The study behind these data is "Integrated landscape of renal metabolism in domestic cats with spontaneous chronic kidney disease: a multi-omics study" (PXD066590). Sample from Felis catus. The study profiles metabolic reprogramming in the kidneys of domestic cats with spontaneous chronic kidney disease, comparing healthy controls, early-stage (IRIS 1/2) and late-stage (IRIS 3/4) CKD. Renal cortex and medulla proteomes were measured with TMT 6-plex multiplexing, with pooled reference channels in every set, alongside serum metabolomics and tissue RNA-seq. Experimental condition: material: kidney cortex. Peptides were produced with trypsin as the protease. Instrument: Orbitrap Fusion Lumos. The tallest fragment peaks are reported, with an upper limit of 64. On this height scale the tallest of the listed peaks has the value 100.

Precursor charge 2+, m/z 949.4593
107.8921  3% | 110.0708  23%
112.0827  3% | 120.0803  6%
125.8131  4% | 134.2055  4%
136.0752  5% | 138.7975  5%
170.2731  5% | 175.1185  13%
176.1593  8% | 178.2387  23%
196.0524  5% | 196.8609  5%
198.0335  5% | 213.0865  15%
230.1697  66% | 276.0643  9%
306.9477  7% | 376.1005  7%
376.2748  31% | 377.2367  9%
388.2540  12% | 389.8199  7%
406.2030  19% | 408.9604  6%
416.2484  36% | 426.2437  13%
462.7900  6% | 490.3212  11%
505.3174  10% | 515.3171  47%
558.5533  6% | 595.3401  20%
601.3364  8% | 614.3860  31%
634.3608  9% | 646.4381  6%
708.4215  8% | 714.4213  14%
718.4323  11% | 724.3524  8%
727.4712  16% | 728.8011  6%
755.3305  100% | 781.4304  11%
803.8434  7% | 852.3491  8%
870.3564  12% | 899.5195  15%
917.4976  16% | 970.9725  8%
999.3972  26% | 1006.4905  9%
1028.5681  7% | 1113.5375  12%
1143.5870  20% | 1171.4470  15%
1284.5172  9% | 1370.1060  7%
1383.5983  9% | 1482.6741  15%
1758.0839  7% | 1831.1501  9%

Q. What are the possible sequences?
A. (tmt)-WVVIGDEN(deam)YGEGSSR
Posterior probability: 0.99

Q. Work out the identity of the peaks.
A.
136.08,immonium Y
175.12,y1
230.17,intact tag
388.25,a1
406.20,y4
416.25,b1
515.32,b2
614.39,b3
727.47,b4
755.33,y7
852.35,y8-H2O
870.36,y8
899.52,b6
999.40,y9
1028.57,b7
1143.59,b8
1171.45,y11
1383.60,y13
1482.67,y14

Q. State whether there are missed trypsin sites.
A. Missed cleavages: none.

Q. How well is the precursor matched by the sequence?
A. From the calculated m/z, 949.4601, an error of -0.9 ppm follows.

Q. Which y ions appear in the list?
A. y1, y4, y7, y8, y9, y11, y13 and y14.